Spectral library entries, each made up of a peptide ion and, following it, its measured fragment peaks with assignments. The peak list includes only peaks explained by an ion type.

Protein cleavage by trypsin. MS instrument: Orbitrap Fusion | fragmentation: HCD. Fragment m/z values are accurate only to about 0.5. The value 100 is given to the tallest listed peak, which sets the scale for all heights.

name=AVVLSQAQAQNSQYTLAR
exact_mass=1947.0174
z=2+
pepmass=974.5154
mass/charge height      label
171.12      53          b2
175.06      46          y1
246.18      55          y2
270.13      95          b3
359.19      40          y3
383.25      34          b4
460.23      31          y4
470.30      52          b5
598.40      28          b6
623.30      24          y5
669.29      33          b7
838.52      27          y7
952.47      49          y8
953.51      27          y8 M+1
1080.51     73          y9
1081.48     29          y9 M+1
1151.55     97          y10
1152.60     36          y10 M+1
1262.63     29          y11-NH3
1279.54     100         y11
1280.57     36          y11 M+1
1350.64     66          y12
1351.65     32          y12 M+1
1478.67     35          y13
1565.72     63          y14
1566.70     32          y14 M+1
Posterior probability: 99%